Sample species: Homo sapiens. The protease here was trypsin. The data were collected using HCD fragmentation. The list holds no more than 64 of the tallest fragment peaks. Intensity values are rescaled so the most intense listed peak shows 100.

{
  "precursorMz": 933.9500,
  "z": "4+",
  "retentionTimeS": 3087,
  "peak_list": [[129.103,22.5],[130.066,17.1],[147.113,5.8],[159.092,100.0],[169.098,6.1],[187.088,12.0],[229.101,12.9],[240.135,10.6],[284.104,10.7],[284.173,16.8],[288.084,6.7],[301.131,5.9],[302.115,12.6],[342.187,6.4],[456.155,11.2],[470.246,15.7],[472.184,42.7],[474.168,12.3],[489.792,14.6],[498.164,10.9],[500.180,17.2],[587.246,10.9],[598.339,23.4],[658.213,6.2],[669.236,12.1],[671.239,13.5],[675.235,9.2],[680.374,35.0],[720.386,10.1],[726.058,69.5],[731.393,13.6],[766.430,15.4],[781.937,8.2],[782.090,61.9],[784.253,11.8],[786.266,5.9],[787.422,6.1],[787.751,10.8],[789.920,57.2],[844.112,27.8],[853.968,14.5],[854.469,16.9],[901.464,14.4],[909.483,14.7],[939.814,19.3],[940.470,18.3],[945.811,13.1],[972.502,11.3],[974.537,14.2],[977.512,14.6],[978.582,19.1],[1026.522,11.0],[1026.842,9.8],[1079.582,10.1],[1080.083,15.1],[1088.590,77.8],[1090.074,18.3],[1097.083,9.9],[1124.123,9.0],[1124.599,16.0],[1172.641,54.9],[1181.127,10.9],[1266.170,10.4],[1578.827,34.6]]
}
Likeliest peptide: QSDWNGDLDGDWPAPMLQKPPYQDGLKPEGIHK (confidence 90%)
Chemical formula: C167H246N44O52S
Matched intensity: 70%
Bond coverage: 14 of 32
Observed mass: 3731.771 Da
Order not fixed by the main ion series: Q1-D7, G10-D11, P15-M16, L17-Q18, P20-D24, G25-K27, P28-I31
Annotated peaks: y1 = 147.113, y2 = 284.173, y6 = 680.374, y9 = 978.582, y9^2 = 489.792, y14 = 1578.827, y14^2 = 789.920, y15^2 = 853.968, y17^2 = 974.537, y19^2 = 1088.590, y19^3 = 726.058, y20^2 = 1124.123, y21^2 = 1172.641, y21^3 = 782.090, y22^3 = 844.112, y24^3 = 901.464, y25^3 = 939.814, y26^3 = 977.512, y1-18 = 129.103, y16-17^2 = 909.483, y19-18^2 = 1079.582, y19-17^2 = 1080.083, b4-17 = 500.180, b6-17 = 671.239, b7-17 = 786.266, int(PA) = 169.098, int(PM) = 229.101, int(DGD) = 288.084, int(WN) = 301.131, int(DW) = 302.115, int(PML) = 342.187, int(PMLQ) = 470.246, int(PMLQK) = 598.339, Imm-W = 159.092, y15^2 iso1 = 854.469